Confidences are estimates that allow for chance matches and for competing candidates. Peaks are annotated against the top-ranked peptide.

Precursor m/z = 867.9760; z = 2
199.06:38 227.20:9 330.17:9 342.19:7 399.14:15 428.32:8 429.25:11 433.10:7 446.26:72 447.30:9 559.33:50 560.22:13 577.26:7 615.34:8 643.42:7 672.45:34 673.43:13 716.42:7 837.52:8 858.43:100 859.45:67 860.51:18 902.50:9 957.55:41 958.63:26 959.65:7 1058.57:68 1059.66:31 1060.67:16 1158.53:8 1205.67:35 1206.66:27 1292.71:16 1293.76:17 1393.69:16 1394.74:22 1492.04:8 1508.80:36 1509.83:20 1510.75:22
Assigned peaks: y4 = 446.26, y5 = 559.33, y6 = 672.45, y7 = 858.43, y8 = 957.55, y9 = 1058.57, y10 = 1205.67, y11 = 1292.71, y12 = 1393.69, y13 = 1508.80, b2 = 227.20, b3 = 342.19, y4-H2O = 428.32, y4-NH3 = 429.25, b10-H2O = 1158.53, a2 = 199.06, y4 13C = 447.30, y5 13C = 560.22, y6 13C = 673.43, y8 13C = 958.63, y9 13C = 1059.66, y10 13C = 1206.66, y13 13C = 1509.83
Best candidate: LIDTSFTVWILPSSR
Assignment confidence: firm
Alternatives: none
Mods: none | Theoretical neutral mass: 1733.9352 Da | Precursor mass error: +1.3 ppm | Share of listed intensity explained: 73% | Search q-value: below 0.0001 | Precursor neutral mass: 1733.937 Da | Order not shown by the fragments: P12-R15

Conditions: Biological source: Arabidopsis thaliana. Sample details: treatment: CLE45 peptide; material: roots; dose: 20 nM; time: 3 h treatment; extract: anti-GFP immunoprecipitate, gel lane 15-250 kDa. Digestion: trypsin. Acquisition was done on Orbitrap Fusion. The fragment scans are low resolution (about ±0.5 m/z).